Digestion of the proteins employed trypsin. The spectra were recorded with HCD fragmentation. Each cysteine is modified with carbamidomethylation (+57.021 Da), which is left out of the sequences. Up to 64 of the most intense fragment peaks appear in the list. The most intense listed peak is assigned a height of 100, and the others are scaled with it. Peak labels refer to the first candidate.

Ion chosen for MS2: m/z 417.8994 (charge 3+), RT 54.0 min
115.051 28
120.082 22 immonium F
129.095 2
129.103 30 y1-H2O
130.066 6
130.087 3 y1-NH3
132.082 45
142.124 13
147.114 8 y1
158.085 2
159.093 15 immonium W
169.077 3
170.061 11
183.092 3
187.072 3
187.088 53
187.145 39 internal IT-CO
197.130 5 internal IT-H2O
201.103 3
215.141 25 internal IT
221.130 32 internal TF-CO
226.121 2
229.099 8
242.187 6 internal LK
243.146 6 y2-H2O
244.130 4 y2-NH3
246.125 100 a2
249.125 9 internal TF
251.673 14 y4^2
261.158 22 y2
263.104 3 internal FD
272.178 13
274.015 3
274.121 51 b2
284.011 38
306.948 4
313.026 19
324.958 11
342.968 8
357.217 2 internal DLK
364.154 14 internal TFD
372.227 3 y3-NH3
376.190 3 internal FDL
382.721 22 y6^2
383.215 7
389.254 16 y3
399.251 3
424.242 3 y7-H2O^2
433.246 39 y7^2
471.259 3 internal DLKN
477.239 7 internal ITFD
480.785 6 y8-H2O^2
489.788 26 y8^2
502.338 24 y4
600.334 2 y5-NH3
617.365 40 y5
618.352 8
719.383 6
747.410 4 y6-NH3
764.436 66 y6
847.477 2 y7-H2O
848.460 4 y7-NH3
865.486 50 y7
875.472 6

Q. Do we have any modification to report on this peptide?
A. No modification to report.

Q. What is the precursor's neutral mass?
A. 1250.676 Da, which is the difference m/z − 1.00728 multiplied by 3.

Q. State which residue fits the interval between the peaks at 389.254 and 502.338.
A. Measured gap 113.084 versus residue mass 113.084: a match to leucine or isoleucine (L/I).

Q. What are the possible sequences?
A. {"SWITFDLKNK": 0.99}

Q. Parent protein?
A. T-cell surface glycoprotein CD4 (CD4, P01730), residues 250 to 259.